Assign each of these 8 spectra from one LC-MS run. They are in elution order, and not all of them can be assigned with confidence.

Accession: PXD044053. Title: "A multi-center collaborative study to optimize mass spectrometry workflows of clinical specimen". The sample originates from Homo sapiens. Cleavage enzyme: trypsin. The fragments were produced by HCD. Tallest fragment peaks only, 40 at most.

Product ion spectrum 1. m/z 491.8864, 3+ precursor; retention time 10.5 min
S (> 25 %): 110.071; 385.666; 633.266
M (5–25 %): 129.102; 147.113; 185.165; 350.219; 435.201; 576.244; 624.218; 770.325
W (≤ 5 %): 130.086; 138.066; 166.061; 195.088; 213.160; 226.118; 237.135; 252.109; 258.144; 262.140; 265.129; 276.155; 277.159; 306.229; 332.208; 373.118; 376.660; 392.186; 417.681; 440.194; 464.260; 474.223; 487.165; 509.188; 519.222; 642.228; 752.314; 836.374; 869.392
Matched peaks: 147.113 is y1, 262.140 is y2, 129.102 is y1-18, 130.086 is y1-17, 474.223 is y4-18, 417.681 is y8-17^2+, 110.071 is imm. H
Possible sequences:
#1 EHLN[Deamidated]QGSSQETDK | speculative
#2 EHLNQ[Deamidated]GSSQETDK | speculative
#3 EHLNQGSSQ[Deamidated]ETDK | speculative

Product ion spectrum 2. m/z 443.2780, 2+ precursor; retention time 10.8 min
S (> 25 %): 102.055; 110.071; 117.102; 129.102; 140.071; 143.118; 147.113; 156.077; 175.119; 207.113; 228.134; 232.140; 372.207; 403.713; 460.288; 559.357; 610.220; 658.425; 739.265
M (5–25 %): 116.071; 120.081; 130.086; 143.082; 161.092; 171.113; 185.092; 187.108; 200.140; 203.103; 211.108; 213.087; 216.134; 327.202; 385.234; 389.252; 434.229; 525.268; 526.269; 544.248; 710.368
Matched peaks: 147.113 is y1, 389.252 is y3, 460.288 is y4, 559.357 is y5, 658.425 is y6, 228.134 is b2, 327.202 is b3, 129.102 is y1-18, 130.086 is y1-17, 385.234 is y7-17^2+, 211.108 is b2-17, 200.140 is a2
Possible sequences:
#1 VQVVAGK[Carbamidomethyl]K | fair

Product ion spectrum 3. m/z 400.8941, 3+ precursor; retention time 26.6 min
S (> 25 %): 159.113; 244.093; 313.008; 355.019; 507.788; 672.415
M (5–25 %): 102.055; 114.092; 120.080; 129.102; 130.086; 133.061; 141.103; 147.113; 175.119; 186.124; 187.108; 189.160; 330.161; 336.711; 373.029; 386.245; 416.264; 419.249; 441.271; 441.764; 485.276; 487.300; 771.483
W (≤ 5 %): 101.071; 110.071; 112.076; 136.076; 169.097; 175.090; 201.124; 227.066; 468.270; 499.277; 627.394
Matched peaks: 175.119 is y1, 416.264 is y3, 487.300 is y4, 672.415 is y5, 336.711 is y5^2+, 771.483 is y6, 386.245 is y6^2+, 507.788 is y8^2+, 187.108 is b2, 441.764 is y7-17^2+, 499.277 is y8-17^2+, 169.097 is b2-18, 159.113 is a2, 244.093 is int. DQ, 101.071 is imm. Q
Possible sequences:
#1 SVDQVK[Carbamidomethyl]AQLR | good

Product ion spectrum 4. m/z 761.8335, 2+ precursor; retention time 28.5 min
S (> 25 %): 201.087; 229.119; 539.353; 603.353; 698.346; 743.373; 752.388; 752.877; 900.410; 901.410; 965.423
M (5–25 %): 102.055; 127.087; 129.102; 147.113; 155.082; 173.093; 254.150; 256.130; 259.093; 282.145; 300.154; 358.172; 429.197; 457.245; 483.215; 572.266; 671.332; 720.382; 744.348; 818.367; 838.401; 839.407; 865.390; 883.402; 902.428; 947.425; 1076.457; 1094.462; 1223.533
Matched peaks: no ion series assigned
Possible sequences: unidentified

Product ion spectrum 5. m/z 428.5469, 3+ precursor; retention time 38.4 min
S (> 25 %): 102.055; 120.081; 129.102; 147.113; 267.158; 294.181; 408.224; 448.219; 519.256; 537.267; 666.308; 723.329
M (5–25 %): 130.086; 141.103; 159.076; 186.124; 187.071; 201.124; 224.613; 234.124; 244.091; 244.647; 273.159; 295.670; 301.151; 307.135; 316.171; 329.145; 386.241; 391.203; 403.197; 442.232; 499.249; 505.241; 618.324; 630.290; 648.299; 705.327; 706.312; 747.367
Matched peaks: 147.113 is y1, 294.181 is y2, 408.224 is y3, 537.267 is y4, 666.308 is y5, 723.329 is y6, 448.219 is b3, 224.613 is b3^2+, 618.324 is b5, 747.367 is b6, 129.102 is y1-18, 130.086 is y1-17, 519.256 is y4-18, 648.299 is y5-18, 705.327 is y6-18, 301.151 is b5-17^2+, 159.076 is int. GE-28, 187.071 is int. GE, 244.091 is int. EN, 102.055 is imm. E, 120.081 is imm. F
Possible sequences:
#1 [Carbamidomethyl]-FKDLGEENFK | tentative
#2 FK[Carbamidomethyl]DLGEENFK | speculative

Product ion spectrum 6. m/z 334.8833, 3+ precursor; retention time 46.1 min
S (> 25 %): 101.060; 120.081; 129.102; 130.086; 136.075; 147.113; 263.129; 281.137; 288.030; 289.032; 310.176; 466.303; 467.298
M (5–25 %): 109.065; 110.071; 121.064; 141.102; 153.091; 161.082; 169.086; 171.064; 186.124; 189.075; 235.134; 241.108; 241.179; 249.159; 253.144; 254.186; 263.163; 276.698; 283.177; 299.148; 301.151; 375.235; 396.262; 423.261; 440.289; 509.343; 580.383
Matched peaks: 147.113 is y1, 310.176 is y2, 423.261 is y3, 466.303 is y7^2+, 467.298 is b4, 580.383 is b5, 129.102 is y1-18, 130.086 is y1-17, 141.102 is a2, 396.262 is int. PK[Carbamidomethyl]L, 509.343 is int. PK[Carbamidomethyl]LL, 136.075 is imm. Y
Possible sequences:
#1 APK[Carbamidomethyl]LLIYK | fair

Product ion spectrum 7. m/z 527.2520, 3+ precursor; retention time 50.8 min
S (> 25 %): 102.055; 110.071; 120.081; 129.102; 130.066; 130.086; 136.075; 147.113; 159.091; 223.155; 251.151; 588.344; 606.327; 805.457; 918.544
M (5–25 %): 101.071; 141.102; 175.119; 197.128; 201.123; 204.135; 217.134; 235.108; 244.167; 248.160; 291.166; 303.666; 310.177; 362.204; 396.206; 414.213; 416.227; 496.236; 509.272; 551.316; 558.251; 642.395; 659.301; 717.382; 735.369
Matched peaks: 147.113 is y1, 204.135 is y2, 291.166 is y3, 362.204 is y4, 509.272 is y5, 606.327 is y6, 303.666 is y6^2+, 735.369 is y7, 558.251 is b5, 659.301 is b6, 129.102 is y1-18, 130.086 is y1-17, 120.081 is b2-18^2+, 102.055 is imm. E, 159.091 is imm. W
Possible sequences:
#1 K[Carbamidomethyl]AADDTWEPFASGK | tentative
#2 [Carbamidomethyl]-KAADDTWEPFASGK | speculative
#3 KAAD[Carbamidomethyl]DTWEPFASGK | speculative
#4 KAADD[Carbamidomethyl]TWEPFASGK | speculative

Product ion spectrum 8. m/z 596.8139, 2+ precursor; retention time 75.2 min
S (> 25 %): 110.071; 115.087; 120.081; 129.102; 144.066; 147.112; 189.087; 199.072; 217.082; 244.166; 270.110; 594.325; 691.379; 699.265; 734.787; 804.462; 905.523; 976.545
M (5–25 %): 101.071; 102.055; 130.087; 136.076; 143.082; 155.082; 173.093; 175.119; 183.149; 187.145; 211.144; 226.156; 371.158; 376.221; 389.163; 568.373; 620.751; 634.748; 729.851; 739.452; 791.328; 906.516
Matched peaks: 147.112 is y1, 244.166 is y2, 691.379 is y6, 804.462 is y7, 976.545 is y9, 217.082 is b2, 389.163 is b4, 129.102 is y1-18, 130.087 is y1-17, 226.156 is y2-18, 199.072 is b2-18, 270.110 is b3-18, 371.158 is b4-18, 189.087 is a2, 155.082 is int. TA-18, 173.093 is int. TA, 183.149 is int. LP-28, 211.144 is int. LP
Possible sequences:
#1 DTATLSW[Trp->Kynurenin]GLPK | good